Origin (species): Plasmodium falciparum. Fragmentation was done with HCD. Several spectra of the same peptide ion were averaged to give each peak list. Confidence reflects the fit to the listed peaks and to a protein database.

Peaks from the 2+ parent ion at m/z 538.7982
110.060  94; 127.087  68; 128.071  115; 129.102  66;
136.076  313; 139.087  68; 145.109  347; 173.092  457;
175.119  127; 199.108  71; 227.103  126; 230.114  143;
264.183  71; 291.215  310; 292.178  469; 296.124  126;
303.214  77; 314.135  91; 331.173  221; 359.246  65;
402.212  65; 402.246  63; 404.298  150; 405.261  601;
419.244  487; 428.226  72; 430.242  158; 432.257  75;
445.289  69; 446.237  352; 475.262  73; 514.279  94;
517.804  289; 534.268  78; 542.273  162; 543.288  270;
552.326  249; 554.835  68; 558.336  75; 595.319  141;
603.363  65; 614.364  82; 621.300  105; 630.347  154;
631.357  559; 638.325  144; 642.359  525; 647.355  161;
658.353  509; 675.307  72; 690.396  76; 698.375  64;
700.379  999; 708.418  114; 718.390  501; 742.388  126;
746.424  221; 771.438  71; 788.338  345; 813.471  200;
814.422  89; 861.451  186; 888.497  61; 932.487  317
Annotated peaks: 175.119 y1 +R; 419.244 y3 +LM; 534.268 y4 +D; 647.355 y5 +L; 746.424 y6 +V; 861.451 y7 +D; 331.173 b2 +[iTRAQ4plex]-AD; 430.242 b3 +V; 658.353 b5 +LD; 771.438 b6 +L; 402.246 a3; 145.109 whole tag
Proposed sequence: [iTRAQ4plex]-ADVLDLMR
Chance of being right: 0.99
Next best: nothing close
Monoisotopic mass: 1075.5818 Da
Share of listed intensity explained: 21%
Backbone bonds with an ion: 7 of 7
Stretches of unproven order: none